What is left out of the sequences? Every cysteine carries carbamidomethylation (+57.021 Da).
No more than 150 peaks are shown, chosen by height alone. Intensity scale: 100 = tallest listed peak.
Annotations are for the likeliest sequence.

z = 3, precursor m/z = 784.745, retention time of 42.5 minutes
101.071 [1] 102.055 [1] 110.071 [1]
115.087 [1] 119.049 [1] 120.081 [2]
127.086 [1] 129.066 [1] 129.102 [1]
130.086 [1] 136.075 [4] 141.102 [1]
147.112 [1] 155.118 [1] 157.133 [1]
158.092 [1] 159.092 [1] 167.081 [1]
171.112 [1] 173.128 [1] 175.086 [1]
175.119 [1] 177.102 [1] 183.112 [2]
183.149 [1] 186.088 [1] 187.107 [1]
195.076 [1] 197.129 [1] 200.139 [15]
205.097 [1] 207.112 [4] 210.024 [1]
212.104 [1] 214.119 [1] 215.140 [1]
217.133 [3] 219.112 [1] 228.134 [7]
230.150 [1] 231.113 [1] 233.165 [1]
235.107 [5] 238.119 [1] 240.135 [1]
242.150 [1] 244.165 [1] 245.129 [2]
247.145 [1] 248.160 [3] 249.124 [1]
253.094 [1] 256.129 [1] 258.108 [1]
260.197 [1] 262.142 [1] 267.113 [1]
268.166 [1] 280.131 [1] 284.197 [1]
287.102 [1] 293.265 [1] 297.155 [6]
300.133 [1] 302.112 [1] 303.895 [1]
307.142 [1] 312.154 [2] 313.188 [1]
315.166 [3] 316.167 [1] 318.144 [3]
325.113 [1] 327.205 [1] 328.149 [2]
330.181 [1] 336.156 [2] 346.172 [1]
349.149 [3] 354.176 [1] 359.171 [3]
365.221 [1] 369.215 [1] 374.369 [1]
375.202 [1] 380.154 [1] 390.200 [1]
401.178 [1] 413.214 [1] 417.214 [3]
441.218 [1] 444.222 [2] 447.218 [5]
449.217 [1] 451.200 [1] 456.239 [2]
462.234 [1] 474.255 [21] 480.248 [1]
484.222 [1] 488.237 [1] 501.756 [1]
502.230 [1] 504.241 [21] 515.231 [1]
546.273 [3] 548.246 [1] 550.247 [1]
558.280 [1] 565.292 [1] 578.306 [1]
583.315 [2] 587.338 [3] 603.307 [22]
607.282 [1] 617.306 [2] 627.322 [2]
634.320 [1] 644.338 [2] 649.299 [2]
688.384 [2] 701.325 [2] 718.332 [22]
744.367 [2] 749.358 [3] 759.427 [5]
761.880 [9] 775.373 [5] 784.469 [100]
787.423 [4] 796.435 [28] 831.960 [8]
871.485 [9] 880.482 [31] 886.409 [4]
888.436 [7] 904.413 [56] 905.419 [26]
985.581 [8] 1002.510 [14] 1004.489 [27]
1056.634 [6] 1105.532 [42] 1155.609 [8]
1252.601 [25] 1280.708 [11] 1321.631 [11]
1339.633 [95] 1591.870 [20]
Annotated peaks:
immonium E 102.055
immonium H 110.071
immonium F 120.081
y1-H2O 129.102
y1-NH3 130.086
immonium Y 136.075
y1 147.112
a2 207.112
y2-H2O 230.150
b2 235.107
y2 248.160
APV internal 268.166
PVD internal 312.154
FPA internal 316.167
PET internal 328.149
b3 349.149
NPF internal 359.171
PFPA internal 413.214
y4-H2O 456.239
y4 474.255
y5 587.338
PVDHSA internal 607.282
PAPVDH internal 617.306
y6 688.384
y7 759.427
y15-H2O 2+ 787.423
y15 2+ 796.435
y16 2+ 831.960
y17-H2O 2+ 871.485
y17 2+ 880.482
y9 985.581
y10 1056.634
y12 1280.708
y15 1591.870
Peptide matches:
  YANPFPAPVDHSALLATLPETK (confident)
PTMs: none
Molecular formula: C109H166N26O32
Calculated monoisotopic mass: 2351.2161 Da
Backbone bonds with an ion: 14 of 21
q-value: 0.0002
Precursor neutral mass: 2351.213 Da
Order not fixed by the main ion series: Y1-A2, P4-F5, P8-D10, H11-S12, P19-E20

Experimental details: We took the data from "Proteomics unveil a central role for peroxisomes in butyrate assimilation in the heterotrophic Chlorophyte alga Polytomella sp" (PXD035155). Sample: Polytomella sp. SAG 198.80. Sample details: strain: SAG 198.80; material: cells; medium: HBP medium with butyrate (1 gC/L); time: exponential growth phase. The digest was prepared with trypsin. Measured on Q Exactive HF.